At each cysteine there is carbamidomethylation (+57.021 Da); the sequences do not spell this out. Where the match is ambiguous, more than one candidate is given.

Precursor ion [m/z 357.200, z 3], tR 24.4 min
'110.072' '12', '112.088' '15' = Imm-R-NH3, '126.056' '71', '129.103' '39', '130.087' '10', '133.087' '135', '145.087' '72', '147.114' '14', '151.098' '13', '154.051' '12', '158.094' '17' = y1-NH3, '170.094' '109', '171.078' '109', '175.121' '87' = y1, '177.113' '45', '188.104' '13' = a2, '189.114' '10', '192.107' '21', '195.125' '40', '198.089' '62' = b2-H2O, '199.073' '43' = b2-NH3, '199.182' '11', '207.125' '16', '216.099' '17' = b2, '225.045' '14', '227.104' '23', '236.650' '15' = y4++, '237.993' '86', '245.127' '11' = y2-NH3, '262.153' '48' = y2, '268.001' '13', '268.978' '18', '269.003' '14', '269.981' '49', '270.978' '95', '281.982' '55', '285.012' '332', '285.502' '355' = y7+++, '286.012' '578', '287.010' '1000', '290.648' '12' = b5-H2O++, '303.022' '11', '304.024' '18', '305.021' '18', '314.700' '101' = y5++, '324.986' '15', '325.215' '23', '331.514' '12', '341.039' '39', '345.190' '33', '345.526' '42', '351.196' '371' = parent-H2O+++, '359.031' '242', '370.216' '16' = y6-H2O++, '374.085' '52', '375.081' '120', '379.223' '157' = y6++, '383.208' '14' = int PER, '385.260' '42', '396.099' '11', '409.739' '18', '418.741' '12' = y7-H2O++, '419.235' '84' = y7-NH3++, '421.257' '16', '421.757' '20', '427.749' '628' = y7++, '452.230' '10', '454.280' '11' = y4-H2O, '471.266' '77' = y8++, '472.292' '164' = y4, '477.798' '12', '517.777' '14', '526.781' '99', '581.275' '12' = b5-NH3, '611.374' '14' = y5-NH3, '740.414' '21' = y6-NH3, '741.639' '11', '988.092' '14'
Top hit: QSPERPLSR 99%
Elemental formula: C44H76N16O15 | Theoretical neutral mass: 1068.5676 Da | Explained intensity: 38% | Backbone bonds with an ion: 7 of 8 | Observed mass: 1068.578 Da

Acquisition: This one is from Homo sapiens. Fragmentation method: HCD.